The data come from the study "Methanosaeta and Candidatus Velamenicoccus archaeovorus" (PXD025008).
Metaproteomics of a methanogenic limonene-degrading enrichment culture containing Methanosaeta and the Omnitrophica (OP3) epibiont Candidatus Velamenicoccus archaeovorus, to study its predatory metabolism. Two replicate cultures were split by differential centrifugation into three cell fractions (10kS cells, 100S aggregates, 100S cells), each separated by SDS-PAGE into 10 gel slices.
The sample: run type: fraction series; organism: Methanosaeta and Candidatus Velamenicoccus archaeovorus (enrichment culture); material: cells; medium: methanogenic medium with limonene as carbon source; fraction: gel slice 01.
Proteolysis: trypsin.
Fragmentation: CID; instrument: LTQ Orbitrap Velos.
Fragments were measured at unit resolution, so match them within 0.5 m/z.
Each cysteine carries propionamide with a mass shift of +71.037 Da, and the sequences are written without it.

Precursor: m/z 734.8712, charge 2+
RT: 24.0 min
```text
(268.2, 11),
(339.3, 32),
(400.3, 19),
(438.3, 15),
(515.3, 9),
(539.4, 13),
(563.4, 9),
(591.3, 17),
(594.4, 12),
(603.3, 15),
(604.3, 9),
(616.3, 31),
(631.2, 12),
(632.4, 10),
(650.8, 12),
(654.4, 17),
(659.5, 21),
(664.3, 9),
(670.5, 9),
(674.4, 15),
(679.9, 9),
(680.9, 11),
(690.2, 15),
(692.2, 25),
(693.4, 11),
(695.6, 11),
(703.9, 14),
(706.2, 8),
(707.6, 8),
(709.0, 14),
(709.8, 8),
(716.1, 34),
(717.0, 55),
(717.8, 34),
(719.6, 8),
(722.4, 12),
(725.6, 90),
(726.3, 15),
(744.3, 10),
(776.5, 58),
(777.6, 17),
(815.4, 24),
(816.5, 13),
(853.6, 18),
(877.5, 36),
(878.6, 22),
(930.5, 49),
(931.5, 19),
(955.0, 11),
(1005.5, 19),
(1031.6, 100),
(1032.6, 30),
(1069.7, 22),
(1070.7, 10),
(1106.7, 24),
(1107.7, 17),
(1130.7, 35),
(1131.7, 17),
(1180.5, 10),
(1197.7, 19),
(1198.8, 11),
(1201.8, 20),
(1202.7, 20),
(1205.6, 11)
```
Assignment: PAVAVTDAQTDQPR
Conf.: 99%
Lower-ranked matches: -
PTMs: none | Theoretical neutral mass: 1467.7318 Da | Mass error: -2.7 ppm | Intensity explained: 42% | Cleavages seen: 10 of 13 | Precursor neutral mass: 1467.728 Da
Peak identities:
b3+: 268.2
b4+: 339.3
y3+: 400.3
b5+: 438.3
y4+: 515.3
b6+: 539.4
y5+: 616.3
b7+: 654.4
b8-H2O+: 707.6
y6+: 744.3
y7+: 815.4
y7+ iso1: 816.5
b9+: 853.6
y8+: 930.5
y8+ iso1: 931.5
y9+: 1031.6
y9+ iso1: 1032.6
b11+: 1069.7
b11+ iso1: 1070.7
y10+: 1130.7
y10+ iso1: 1131.7
b12+: 1197.7
b12+ iso1: 1198.8
y11+: 1201.8